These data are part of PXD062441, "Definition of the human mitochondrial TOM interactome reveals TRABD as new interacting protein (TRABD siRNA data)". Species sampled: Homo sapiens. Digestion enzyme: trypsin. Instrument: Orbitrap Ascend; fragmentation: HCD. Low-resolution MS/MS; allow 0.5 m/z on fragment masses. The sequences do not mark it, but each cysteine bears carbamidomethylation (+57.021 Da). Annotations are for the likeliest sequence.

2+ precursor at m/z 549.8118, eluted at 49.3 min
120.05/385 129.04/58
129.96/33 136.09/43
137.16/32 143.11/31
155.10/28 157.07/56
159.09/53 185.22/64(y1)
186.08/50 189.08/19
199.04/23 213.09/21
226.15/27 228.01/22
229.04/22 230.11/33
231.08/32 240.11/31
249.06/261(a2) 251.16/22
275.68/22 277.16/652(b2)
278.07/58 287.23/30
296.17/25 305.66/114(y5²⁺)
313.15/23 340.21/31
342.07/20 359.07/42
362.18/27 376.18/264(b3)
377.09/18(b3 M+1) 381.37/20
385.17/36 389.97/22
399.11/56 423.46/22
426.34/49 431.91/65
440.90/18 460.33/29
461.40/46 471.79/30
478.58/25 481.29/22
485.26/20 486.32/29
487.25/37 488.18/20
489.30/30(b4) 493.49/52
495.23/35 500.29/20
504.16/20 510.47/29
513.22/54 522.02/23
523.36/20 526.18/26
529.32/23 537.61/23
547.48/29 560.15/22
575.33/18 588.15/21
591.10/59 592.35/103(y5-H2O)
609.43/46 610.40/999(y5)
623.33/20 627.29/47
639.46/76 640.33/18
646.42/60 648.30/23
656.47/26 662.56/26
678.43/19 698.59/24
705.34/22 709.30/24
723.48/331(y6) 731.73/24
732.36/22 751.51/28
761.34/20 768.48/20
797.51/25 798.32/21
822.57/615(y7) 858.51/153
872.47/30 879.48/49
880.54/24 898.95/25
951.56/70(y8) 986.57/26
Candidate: FEVIPQSIR(+10.01) (almost certain, 99%)
Calculated monoisotopic mass: 1097.6109 Da
Precursor error: -1.7 ppm
Explained intensity: 52%
Cleavages seen: 5 of 8
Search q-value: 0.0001
Organism: Homo sapiens
Precursor neutral mass: 1097.609 Da